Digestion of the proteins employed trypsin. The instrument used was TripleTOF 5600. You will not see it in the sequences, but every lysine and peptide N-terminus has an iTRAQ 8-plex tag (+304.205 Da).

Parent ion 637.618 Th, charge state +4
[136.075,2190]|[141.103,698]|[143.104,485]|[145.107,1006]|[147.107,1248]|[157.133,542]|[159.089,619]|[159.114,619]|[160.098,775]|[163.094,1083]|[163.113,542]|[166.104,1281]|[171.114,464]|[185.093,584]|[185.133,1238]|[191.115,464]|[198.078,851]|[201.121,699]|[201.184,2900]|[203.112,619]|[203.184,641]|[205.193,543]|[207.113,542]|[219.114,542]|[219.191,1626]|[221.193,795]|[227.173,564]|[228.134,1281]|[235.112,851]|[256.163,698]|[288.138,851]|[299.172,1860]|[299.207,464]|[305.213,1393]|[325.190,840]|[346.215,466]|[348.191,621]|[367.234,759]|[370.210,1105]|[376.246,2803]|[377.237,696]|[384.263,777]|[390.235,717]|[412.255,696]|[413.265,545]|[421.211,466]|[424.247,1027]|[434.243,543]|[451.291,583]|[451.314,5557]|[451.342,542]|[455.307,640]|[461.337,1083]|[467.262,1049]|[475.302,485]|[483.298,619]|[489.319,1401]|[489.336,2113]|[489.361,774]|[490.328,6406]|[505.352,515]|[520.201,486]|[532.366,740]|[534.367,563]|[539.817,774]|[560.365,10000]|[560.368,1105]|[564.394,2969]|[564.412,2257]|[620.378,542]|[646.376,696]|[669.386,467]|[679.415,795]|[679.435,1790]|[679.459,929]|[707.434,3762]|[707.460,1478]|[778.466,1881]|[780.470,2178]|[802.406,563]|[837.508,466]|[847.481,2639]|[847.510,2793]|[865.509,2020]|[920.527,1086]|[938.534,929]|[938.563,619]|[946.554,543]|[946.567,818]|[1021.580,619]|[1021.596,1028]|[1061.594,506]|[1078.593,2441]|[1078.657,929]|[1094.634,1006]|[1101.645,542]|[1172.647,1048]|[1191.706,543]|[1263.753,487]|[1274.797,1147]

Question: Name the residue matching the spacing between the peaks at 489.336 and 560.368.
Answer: Measured gap 71.032 versus residue mass 71.037: a match to alanine (A).

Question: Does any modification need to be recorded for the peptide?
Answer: No modifications to list.

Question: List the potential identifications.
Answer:
- ALAFASVGGLALAYGTTDLK (0.99)

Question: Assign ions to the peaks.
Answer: 136.075 -> immonium Y; 228.134 -> GGL internal; 256.163 -> ALA internal; 299.172 -> GGLA internal; 305.213 -> cleaved tag; 348.191 -> LAY internal; 376.246 -> b_1; 451.314 -> y_1; 461.337 -> a_2; 489.336 -> b_2; 532.366 -> a_3; 560.368 -> b_3; 564.394 -> y_2; 679.435 -> y_3; 707.434 -> b_4; 778.466 -> b_5; 780.470 -> y_4; 837.508 -> a_6; 847.510 -> b_6-H2O; 865.509 -> b_6; 920.527 -> y_6-H2O; 938.534 -> y_6; 946.567 -> b_7-H2O; 1021.580 -> y_18-NH3^2; 1021.596 -> b_8; 1078.593 -> b_9; 1172.647 -> y_8; 1191.706 -> b_10

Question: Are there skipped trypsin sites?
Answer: Zero missed sites.

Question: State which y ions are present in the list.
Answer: y1, y2, y3, y4, y6 and y8.

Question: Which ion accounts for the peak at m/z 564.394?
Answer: m/z 564.394: y_2, the last 2 residues (LK), charge 1+.

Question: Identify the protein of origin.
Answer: Sodium:proton antiporter (TEU_06135, A0A097QTY7), residues 322 to 341.